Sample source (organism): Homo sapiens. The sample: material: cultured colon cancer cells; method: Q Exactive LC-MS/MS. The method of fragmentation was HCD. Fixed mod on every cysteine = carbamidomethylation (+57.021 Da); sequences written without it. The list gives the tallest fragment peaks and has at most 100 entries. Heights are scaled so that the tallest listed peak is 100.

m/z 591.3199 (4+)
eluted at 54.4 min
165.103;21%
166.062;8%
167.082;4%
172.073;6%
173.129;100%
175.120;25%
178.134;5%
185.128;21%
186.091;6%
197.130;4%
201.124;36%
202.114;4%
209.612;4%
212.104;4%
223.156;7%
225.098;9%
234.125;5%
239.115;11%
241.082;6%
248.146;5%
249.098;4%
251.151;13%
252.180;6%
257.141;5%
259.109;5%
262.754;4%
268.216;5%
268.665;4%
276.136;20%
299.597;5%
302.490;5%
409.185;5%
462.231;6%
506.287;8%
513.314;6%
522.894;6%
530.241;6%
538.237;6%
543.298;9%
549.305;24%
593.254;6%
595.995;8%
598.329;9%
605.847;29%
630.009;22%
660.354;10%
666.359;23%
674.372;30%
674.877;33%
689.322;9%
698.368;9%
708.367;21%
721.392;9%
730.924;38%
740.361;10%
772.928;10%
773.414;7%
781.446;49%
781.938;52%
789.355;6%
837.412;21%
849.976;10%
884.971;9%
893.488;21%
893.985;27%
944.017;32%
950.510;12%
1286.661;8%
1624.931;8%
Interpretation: SLFQTSHTLHLSHLNRFPAR
Confidence: 0.99
Could also be: none
Modified residues: none | Elemental formula: C106H164N34O28 | Theoretical neutral mass: 2361.2454 Da | Bond coverage: 10 of 19 | Protein's organism: Homo sapiens | Neutral mass: 2361.250 Da
Fragment annotation:
* 173.129 = a2
* 175.120 = y1
* 201.124 = b2
* 223.156 = int. LH-CO
* 225.098 = int. SH
* 239.115 = int. HT
* 251.151 = int. LH
* 276.136 = int. FQ
* 549.305 = y9(2+)
* 595.995 = y15(3+)
* 605.847 = y10(2+)
* 674.372 = y11(2+)
* 674.877 = y11(2+) M+1
* 721.392 = y18(3+)
* 730.924 = y12(2+)
* 772.928 = y13-NH3(2+)
* 781.446 = y13(2+)
* 849.976 = y14(2+)
* 884.971 = y15-NH3(2+)
* 893.488 = y15(2+)
* 893.985 = y15(2+) M+1
* 944.017 = y16(2+)